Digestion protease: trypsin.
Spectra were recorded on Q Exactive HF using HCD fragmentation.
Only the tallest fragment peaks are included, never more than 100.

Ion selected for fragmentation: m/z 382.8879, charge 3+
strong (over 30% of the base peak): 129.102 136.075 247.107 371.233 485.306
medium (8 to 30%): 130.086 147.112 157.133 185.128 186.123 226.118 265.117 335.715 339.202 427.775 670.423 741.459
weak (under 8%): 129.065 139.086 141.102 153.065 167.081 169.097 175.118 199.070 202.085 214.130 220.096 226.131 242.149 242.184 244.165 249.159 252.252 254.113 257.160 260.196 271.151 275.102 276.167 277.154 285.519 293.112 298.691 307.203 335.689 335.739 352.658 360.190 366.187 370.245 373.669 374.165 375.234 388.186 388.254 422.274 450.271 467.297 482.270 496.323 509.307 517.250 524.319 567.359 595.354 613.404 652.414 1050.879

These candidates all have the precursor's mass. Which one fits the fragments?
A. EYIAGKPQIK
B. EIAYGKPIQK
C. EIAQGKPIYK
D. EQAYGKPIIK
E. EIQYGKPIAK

Option A: EYIAGKPQIK.

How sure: very high, 99%
Assigned peaks: 129.065 is internal-AG | 129.102 is y1-18 | 130.086 is y1-17 | 136.075 is imm(Y) | 147.112 is y1 | 157.133 is internal-IA-28 | 185.128 is internal-IA | 186.123 is internal-GK | 226.118 is internal-PQ | 242.149 is internal-QI | 242.184 is y2-18 | 249.159 is internal-YI-28 | 257.160 is internal-AGK | 260.196 is y2 | 265.117 is a2 | 275.102 is b2-18 | 277.154 is internal-YI | 285.519 is y8^3 | 293.112 is b2 | 298.691 is y5-17^2 | 307.203 is y5^2 | 335.715 is y6^2 | 339.202 is internal-PQI | 370.245 is y3-18 | 371.233 is y7^2 | 388.186 is b3-18 | 388.254 is y3 | 427.775 is y8^2 | 467.297 is y4-18 | 485.306 is y4 | 509.307 is y9^2 | 613.404 is y5 | 670.423 is y6 | 741.459 is y7